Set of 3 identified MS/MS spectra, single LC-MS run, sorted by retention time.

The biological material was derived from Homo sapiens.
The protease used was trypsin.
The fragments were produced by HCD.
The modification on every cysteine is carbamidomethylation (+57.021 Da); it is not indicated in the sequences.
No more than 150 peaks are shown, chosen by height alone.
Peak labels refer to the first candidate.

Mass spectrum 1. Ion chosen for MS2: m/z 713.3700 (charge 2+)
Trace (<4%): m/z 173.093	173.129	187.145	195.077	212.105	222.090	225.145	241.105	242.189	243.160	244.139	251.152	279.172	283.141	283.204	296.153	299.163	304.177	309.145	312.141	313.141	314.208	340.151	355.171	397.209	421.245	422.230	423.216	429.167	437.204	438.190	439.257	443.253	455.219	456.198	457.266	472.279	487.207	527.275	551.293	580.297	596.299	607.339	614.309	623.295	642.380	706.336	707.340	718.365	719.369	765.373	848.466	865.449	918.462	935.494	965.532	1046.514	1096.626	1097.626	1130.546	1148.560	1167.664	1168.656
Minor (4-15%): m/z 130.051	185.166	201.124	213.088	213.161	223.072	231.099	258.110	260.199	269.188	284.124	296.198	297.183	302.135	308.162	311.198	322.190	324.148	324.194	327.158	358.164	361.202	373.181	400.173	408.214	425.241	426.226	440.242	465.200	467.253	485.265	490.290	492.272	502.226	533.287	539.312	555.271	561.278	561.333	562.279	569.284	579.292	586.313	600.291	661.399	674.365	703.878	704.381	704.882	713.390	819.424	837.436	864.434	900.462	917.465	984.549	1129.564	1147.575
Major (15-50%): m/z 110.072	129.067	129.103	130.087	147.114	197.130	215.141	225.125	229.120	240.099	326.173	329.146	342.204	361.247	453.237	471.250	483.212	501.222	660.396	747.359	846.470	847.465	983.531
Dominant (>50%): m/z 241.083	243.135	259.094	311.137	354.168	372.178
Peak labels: 147.11: y1, 260.20: y2, 361.25: y3, 490.29: y4, 561.33: y5, 660.40: y6, 846.47: y7, 983.53: y8, 492.27: y8++, 1096.63: y9, 1167.66: y10, 258.11: b2, 329.15: b3, 579.29: b5, 765.37: b6, 864.43: b7, 129.10: y1-H2O, 130.09: y1-NH3, 242.19: y2-H2O, 472.28: y4-H2O, 642.38: y6-H2O, 322.19: y6-NH3++, 965.53: y8-H2O, 240.10: b2-H2O, 241.08: b2-NH3, 311.14: b3-H2O, 561.28: b5-H2O, 747.36: b6-H2O, 917.47: b8-H2O, 1046.51: b9-H2O, 551.29: a5, 703.88: p-H2O++, 284.12: int AET-H2O, 302.14: int AET, 423.22: int HWV, 110.07: immonium H, 241.11: b2-H2O iso1, 312.14: b3-H2O iso1, 562.28: b5-H2O iso1, 580.30: b5 iso1, 661.40: y6 iso1, 704.38: p-H2O++ iso1, 704.88: p-H2O++ iso2, 918.46: b8-H2O iso1, 1097.63: y9 iso1
Call: EQALHWVAETLK via the M+1 peak, probability 0.90
Mods: none; Formula: C65H101N17O19; Monoisotopic mass: 1423.7460 Da; Bonds covered: 10 of 11; Taxon: Homo sapiens; Measured neutral mass: 1424.725 Da (M+1 peak)

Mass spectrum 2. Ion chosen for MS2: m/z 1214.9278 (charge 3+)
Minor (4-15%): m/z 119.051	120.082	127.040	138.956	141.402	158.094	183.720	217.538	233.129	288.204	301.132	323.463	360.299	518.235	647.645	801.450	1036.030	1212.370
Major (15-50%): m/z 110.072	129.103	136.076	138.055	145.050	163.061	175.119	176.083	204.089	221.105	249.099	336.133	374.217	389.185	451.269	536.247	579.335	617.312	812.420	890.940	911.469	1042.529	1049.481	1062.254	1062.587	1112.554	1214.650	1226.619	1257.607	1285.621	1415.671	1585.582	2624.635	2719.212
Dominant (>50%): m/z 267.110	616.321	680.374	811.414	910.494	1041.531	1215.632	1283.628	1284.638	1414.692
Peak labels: 175.12: y1, 288.20: y2, 451.27: y3, 579.34: y4, 680.37: y5, 811.41: y6, 910.49: y7, 1041.53: y8, 1112.55: y9, 1414.69: y12, 267.11: b2, 1226.62: b11, 1283.63: b12, 158.09: y1-NH3, 1049.48: y18-NH3++, 249.10: b2-H2O, 336.13: b3-H2O, 536.25: b5-H2O, 1257.61: b24-NH3++, 301.13: int WN, 389.19: int PYQ, 110.07: immonium H, 136.08: immonium Y, 812.42: y6 iso1, 1042.53: y8 iso1, 1284.64: b12 iso1
Call: EHSLSKPYQGVGTGSSSLWNLMGNAMVMTQYIR, probability 0.90
Mods: none; Formula: C158H248N44O49S3; Monoisotopic mass: 3641.7429 Da; Bonds covered: 13 of 32; Taxon: Homo sapiens; Measured neutral mass: 3641.762 Da

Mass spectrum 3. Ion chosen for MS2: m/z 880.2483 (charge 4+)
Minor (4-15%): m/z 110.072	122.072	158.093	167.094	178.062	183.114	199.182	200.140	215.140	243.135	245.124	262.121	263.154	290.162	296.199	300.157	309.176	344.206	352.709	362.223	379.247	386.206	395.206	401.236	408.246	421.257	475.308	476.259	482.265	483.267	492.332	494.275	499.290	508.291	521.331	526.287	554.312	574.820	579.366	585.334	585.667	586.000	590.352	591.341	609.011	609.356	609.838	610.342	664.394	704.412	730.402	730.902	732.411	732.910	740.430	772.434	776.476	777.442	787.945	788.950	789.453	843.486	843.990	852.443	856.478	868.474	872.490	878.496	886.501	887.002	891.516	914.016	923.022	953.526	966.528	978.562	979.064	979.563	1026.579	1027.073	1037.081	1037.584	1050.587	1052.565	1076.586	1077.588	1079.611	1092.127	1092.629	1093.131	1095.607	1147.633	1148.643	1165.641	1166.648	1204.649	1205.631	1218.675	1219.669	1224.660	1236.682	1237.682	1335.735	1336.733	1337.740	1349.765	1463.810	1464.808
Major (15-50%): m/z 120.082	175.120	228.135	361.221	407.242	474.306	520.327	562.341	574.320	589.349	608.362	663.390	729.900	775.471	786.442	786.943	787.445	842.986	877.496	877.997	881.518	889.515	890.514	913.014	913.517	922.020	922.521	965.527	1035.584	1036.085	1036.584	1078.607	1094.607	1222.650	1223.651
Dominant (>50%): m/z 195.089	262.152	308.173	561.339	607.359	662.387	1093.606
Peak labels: 175.12: y1, 262.15: y2, 361.22: y3, 474.31: y4, 561.34: y5, 662.39: y6, 775.47: y7, 889.52: y8, 1036.58: y9, 1093.61: y10, 1222.65: y11, 1335.74: y12, 195.09: b2, 308.17: b3, 407.24: b4, 520.33: b5, 607.36: b6, 704.41: b7, 352.71: b7++, 401.24: b8++, 729.90: b15++, 786.44: b16++, 842.99: b17++, 886.50: b18++, 591.34: b18+++, 922.02: b19++, 978.56: b20++, 1035.58: b21++, 1092.13: b22++, 158.09: y1-NH3, 245.12: y2-NH3, 872.49: y8-NH3, 1076.59: y10-NH3, 1204.65: y11-H2O, 1205.63: y11-NH3, 290.16: b3-H2O, 589.35: b6-H2O, 777.44: b16-H2O++, 877.50: b18-H2O++, 913.01: b19-H2O++, 1026.58: b21-H2O++, 167.09: a2, 379.25: a4, 492.33: a5, 579.37: a6, 200.14: int LN-CO, 215.14: int LT, 228.14: int LN, 243.14: int LE, 262.12: int FN, 300.16: int LEG, 386.21: int SALN, 110.07: immonium H, 120.08: immonium F, 263.15: y2 iso1, 309.18: b3 iso1, 362.22: y3 iso1, 408.25: b4 iso1, 475.31: y4 iso1, 521.33: b5 iso1, 562.34: y5 iso1, 590.35: b6-H2O iso1, 608.36: b6 iso1, 663.39: y6 iso1, 664.39: y6 iso2, 730.40: b15++ iso1, 730.90: b15++ iso2, 776.48: y7 iso1, 786.94: b16++ iso1, 787.45: b16++ iso2, 787.95: b16++ iso3, 843.49: b17++ iso1, 843.99: b17++ iso2, 878.00: b18-H2O++ iso1, 878.50: b18-H2O++ iso2, 887.00: b18++ iso1, 890.51: y8 iso1, 891.52: y8 iso2, 913.52: b19-H2O++ iso1, 914.02: b19-H2O++ iso2, 922.52: b19++ iso1, 923.02: b19++ iso2, 979.06: b20++ iso1, 979.56: b20++ iso2, 1027.07: b21-H2O++ iso1, 1036.09: b21++ iso1, 1037.58: y9 iso1, 1077.59: y10-NH3 iso1, 1092.63: b22++ iso1, 1093.13: b22++ iso2, 1094.61: y10 iso1, 1095.61: y10 iso2, 1223.65: y11 iso1, 1224.66: y11 iso2, 1336.73: y12 iso1, 1337.74: y12 iso2
Call: GHLVLSPPPPHTGPALISALNILEGFNLTSLVSR, probability 0.99
Mods: none; Formula: C161H261N43O45; Monoisotopic mass: 3516.9457 Da; Bonds covered: 26 of 33; Taxon: Homo sapiens; Measured neutral mass: 3516.964 Da